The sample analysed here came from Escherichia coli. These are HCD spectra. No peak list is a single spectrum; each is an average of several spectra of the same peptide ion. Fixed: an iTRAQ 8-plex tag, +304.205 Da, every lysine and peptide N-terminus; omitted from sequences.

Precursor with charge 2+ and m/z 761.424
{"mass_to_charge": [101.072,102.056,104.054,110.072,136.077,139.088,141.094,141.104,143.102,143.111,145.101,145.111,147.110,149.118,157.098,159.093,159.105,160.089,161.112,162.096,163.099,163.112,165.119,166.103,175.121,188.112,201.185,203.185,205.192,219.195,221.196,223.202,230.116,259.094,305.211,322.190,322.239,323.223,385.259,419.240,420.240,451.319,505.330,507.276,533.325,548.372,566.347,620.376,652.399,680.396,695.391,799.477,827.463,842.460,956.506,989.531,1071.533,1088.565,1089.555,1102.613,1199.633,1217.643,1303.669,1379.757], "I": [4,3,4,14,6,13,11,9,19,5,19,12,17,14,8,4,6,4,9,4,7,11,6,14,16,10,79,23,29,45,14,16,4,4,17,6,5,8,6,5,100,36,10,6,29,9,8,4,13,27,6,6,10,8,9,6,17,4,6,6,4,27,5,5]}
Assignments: 102.056 is imm(E), 305.211 is tag ion, 420.240 is b1, 451.319 is y1, 505.330 is a2, 533.325 is b2, 566.347 is y2, 652.399 is a3, 680.396 is b3, 695.391 is y3, 799.477 is a4, 827.463 is b4, 842.460 is y4, 956.506 is b5, 989.531 is y5, 1071.533 is b6, 1102.613 is y6
Plausible peptides:
* DLFFEDK (confidence 99%)
Mods: only the fixed ones; Formula: C57[13C]14H108N14[15N]2O20; Theoretical neutral mass: 1520.8336 Da; Intensity explained: 36%; Cleavages seen: 6 of 6; Protein: D-lactate dehydrogenase (ldhA, P52643); Species: Escherichia coli; Order not fixed by the main ion series: none